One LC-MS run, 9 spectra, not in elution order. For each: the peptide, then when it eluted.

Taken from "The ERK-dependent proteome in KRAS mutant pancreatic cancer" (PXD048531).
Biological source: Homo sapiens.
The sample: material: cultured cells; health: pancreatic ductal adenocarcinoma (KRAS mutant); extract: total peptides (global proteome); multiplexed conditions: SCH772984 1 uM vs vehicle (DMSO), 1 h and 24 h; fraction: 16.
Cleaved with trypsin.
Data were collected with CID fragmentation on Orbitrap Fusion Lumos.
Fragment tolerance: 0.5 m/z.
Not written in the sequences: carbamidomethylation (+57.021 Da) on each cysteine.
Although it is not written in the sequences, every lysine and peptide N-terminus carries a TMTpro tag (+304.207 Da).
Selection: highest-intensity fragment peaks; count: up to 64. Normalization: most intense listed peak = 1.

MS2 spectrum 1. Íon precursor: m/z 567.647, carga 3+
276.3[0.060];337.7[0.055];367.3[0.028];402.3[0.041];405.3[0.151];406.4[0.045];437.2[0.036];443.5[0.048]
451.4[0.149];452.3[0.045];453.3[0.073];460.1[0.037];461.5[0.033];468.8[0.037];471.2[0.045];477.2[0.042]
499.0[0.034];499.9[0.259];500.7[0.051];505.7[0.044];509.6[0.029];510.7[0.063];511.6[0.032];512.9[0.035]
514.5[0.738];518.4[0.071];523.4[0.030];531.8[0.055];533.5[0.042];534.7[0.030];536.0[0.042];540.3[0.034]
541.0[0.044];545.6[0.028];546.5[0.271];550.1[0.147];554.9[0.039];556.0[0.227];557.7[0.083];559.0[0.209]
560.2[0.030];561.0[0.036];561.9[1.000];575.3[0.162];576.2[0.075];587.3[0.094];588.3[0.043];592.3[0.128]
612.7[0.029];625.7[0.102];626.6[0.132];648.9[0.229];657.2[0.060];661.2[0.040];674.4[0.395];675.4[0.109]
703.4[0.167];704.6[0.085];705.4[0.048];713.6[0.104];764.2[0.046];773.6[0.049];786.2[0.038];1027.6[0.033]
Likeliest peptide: GGPASPGGLQGLETR
Assignment confidence: confident
Competing matches: none
Peak labels: 561.9 prec-H2O³⁺, 514.5 y10²⁺, 674.4 b5, 499.9 b9²⁺, 648.9 b12²⁺, 703.4 y6, 575.3 y5, 405.3 y3, 592.3 b11²⁺, 675.4 b5 isotope, 713.6 b13²⁺, 587.3 b4, 704.6 y6 isotope, 557.7 y11²⁺, 576.2 y5 isotope, 518.4 y4, 276.3 y2, 406.4 y3 isotope, 588.3 b4 isotope, 1027.6 y10
tR = 51.3 min

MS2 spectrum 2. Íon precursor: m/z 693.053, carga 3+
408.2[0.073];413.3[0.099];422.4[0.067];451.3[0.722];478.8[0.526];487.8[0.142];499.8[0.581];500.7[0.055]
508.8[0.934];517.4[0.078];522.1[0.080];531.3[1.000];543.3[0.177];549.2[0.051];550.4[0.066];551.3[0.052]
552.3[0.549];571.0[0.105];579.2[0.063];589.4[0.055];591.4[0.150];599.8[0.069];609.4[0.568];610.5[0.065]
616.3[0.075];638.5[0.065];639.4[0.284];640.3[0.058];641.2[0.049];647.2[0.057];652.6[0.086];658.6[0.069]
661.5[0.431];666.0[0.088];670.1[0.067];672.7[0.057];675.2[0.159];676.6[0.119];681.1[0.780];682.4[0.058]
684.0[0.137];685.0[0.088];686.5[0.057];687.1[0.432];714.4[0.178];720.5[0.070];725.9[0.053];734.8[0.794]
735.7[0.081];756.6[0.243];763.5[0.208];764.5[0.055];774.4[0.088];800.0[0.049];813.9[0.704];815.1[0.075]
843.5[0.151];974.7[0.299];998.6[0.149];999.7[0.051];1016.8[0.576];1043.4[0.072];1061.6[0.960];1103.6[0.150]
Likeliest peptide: DPVASSLSPYFGTK
Assignment confidence: confident
Competing matches: none
Peak labels: 531.3 b8²⁺, 1061.6 b8, 508.8 y6²⁺, 734.8 b11²⁺, 451.3 y1, 813.9 b13²⁺, 1016.8 y6, 609.4 y3, 552.3 y2, 478.8 b7-H2O²⁺, 661.5 b10²⁺, 974.7 b7, 756.6 y4, 763.5 b12²⁺, 843.5 b6-H2O, 1103.6 y7, 591.4 y3-H2O, 998.6 y6-H2O, 487.8 b7²⁺, 571.0 b9-H2O²⁺, 774.4 b5, 652.6 y9²⁺ or b10-H2O²⁺, 517.4 b2, 616.3 b3, 610.5 y3 isotope
tR = 93.6 min

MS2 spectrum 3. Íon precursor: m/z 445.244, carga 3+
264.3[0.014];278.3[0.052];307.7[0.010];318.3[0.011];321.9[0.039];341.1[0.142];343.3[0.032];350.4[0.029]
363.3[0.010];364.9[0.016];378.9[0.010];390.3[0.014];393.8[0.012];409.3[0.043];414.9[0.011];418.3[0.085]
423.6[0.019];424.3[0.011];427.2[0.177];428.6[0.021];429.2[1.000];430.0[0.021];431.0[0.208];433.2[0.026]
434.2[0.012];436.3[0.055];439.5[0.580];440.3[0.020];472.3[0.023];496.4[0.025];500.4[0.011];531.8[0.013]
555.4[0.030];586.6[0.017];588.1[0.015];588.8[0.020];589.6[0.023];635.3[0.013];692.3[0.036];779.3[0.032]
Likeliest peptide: IHSGYEAPR
Assignment confidence: confident
Competing matches: none
Peak labels: 439.5 prec-H2O³⁺, 341.1 b4-H2O²⁺, 418.3 b1, 278.3 b2²⁺, 321.9 b3²⁺, 692.3 y6, 779.3 y7, 343.3 y3, 555.4 b2, 350.4 b4²⁺, 496.4 b6²⁺, 472.3 y4
tR = 20.0 min

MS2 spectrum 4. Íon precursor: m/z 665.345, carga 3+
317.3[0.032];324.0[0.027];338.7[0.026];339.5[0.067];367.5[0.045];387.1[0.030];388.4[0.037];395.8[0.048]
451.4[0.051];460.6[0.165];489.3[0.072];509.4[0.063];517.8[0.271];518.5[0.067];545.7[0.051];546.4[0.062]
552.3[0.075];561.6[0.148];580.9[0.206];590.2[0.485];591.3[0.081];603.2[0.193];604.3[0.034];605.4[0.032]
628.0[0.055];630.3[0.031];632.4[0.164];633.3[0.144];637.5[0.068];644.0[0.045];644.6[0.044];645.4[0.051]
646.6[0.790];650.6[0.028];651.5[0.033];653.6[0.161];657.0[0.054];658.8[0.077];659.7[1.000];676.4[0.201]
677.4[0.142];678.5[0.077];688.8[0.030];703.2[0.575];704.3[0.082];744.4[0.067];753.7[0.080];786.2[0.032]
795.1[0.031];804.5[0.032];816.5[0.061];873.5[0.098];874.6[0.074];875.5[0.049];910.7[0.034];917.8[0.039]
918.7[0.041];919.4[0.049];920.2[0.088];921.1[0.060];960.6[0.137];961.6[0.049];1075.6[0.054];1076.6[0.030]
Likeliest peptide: GFHSGEDSGLITTAAAR
Assignment confidence: confident
Competing matches: none
Peak labels: 659.7 prec-H2O³⁺, 646.6 b10²⁺, 703.2 b11²⁺ or y7, 590.2 y6, 517.8 b7²⁺, 580.9 b9-H2O²⁺, 603.2 y12²⁺, 460.6 b6²⁺, 561.6 b8²⁺, 960.6 y10, 873.5 y9, 591.3 y6 isotope, 753.7 b12²⁺, 489.3 y5, 509.4 b2, 816.5 y8, 1075.6 y11, 919.4 b6, 961.6 y10 isotope, 388.4 y4, 910.7 b16²⁺, 317.3 y3, 1076.6 y11 isotope
tR = 48.4 min

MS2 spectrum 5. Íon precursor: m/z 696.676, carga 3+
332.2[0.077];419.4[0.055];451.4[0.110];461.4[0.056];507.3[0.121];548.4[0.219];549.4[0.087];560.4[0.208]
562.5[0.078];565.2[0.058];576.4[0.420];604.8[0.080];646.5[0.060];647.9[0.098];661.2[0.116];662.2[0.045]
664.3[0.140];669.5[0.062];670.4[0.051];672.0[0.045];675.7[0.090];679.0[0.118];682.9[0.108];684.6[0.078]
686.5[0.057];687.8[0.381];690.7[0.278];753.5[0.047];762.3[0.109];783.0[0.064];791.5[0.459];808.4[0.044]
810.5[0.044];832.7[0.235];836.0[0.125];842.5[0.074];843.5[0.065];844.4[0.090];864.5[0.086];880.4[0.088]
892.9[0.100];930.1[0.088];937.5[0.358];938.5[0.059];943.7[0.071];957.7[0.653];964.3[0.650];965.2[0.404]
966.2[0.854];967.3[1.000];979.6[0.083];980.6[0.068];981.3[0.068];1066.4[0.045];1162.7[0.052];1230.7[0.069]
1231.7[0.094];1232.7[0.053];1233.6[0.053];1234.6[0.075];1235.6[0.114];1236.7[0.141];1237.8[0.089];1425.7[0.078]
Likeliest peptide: SDRPVYEGPSMFGGER
Assignment confidence: confident
Competing matches: none
Peak labels: 957.7 b15²⁺, 791.5 y14²⁺, 576.4 b7²⁺, 687.8 b10-H2O²⁺, 937.5 y9, 690.7 prec-H2O³⁺, 548.4 y5-NH3, 836.0 b12²⁺, 507.3 b2, 762.3 b11²⁺, 892.9 b14²⁺, 880.4 y8, 549.4 y5-NH3 isotope, 864.5 b13²⁺, 604.8 b8²⁺, 1425.7 y13, 332.2 b3²⁺, 842.5 b5-NH3, 938.5 y9 isotope, 565.2 y5, 753.5 b11-H2O²⁺, 1066.4 y10
tR = 54.8 min

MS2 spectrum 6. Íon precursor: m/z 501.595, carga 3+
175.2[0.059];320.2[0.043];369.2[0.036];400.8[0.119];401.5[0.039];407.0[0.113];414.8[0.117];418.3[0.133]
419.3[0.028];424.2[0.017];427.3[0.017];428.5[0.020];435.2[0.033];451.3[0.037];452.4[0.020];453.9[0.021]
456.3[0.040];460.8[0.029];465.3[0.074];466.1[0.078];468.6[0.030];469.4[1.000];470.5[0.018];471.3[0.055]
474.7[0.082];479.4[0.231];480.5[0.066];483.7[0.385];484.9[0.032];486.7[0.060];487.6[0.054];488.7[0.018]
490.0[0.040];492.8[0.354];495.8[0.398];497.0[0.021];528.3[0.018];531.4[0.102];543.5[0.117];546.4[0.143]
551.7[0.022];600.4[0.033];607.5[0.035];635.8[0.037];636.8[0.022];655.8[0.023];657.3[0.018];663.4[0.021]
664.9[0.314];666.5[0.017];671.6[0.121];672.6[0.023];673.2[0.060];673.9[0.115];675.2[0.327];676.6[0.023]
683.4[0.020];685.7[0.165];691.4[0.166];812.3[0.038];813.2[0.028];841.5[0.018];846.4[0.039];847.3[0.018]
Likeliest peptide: ILCHEQQDR
Assignment confidence: confident
Competing matches: none
Peak labels: 495.8 prec-H2O³⁺, 675.2 y5, 664.9 b8²⁺, 479.4 b5²⁺, 691.4 b3, 546.4 y4, 418.3 y3 or b1, 414.8 b4²⁺, 543.5 y8²⁺ or b6²⁺, 407.0 y6²⁺, 531.4 b2, 486.7 y7²⁺, 175.2 y1, 812.3 y6, 607.5 b7²⁺, 663.4 a3
tR = 21.7 min

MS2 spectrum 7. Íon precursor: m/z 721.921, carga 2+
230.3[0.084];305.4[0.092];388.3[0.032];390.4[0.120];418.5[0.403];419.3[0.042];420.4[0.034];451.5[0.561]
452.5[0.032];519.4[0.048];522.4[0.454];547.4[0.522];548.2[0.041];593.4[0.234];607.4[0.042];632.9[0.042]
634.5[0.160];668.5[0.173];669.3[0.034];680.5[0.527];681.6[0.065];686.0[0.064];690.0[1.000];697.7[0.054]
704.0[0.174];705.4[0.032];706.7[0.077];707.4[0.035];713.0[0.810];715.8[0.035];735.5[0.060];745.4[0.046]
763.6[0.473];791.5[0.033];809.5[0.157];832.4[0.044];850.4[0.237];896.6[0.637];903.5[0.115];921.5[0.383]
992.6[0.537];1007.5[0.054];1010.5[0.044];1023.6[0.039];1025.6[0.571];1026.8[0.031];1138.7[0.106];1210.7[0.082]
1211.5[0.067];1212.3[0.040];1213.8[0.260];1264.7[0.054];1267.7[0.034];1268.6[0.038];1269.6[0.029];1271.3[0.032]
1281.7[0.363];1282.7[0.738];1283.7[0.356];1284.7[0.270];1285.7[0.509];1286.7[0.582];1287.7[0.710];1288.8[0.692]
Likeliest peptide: LESESAAK
Assignment confidence: confident
Competing matches: none
Peak labels: 713.0 prec-H2O²⁺, 896.6 y6, 1025.6 y7, 451.5 y1, 992.6 b7, 680.5 y4, 547.4 b2, 763.6 b4, 522.4 y2, 418.5 b1, 921.5 b6, 850.4 b5, 593.4 y3, 634.5 b3, 809.5 y5, 390.4 a1, 903.5 b6-H2O, 681.6 y4 isotope, 735.5 a4, 1007.5 y7-H2O, 519.4 a2, 745.4 b4-H2O, 832.4 b5-H2O, 548.2 b2 isotope, 791.5 y5-H2O, 452.5 y1 isotope
tR = 37.2 min

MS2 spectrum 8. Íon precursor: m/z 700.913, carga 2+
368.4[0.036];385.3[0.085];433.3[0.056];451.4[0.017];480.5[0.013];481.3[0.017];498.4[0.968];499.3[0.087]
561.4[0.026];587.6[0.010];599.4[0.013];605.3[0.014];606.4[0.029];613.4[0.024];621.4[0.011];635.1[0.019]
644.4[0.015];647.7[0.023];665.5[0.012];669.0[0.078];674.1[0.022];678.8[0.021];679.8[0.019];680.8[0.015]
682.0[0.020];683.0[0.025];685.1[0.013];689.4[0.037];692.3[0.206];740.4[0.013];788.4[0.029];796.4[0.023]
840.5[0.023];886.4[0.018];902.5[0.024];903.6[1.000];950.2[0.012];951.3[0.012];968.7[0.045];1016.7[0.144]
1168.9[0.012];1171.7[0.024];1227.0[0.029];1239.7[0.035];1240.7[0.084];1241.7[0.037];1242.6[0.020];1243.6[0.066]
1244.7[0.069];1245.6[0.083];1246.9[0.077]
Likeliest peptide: QQQVDIPLR
Assignment confidence: confident
Competing matches: none
Peak labels: 903.6 b5, 498.4 y4, 692.3 prec-H2O²⁺, 1016.7 b6, 499.3 y4 isotope, 385.3 y3, 433.3 b1, 968.7 y8, 689.4 b3, 368.4 y3-NH3, 788.4 b4, 561.4 b2, 613.4 y5, 840.5 y7
tR = 50.0 min

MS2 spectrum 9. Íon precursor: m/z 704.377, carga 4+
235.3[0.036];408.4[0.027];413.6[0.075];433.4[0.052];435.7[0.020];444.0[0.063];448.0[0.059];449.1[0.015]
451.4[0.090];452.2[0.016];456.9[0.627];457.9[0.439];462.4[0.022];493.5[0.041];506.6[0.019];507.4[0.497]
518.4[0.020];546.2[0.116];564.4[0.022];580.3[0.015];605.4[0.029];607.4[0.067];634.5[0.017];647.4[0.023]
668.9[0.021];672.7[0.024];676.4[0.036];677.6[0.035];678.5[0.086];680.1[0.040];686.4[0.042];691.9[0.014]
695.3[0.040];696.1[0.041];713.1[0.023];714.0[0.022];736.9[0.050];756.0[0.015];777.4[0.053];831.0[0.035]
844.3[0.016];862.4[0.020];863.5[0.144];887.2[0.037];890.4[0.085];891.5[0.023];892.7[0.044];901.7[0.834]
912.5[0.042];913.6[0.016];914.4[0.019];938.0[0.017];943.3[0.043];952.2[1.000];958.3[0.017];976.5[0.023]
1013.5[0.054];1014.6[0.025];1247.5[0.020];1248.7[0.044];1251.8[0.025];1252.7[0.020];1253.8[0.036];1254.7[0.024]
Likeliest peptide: TENQHVPTTSSSLTDPHAGVK
Assignment confidence: confident
Competing matches: none
Peak labels: 952.2 b15²⁺, 901.7 y15²⁺, 456.9 y6²⁺, 507.4 b6²⁺ or a2, 451.4 y1, 678.5 y4, 607.4 y3, 1013.5 b6, 777.4 b4, 912.5 y6, 408.4 y5²⁺, 1014.6 b6 isotope, 914.4 b5, 913.6 y6 isotope
tR = 41.0 min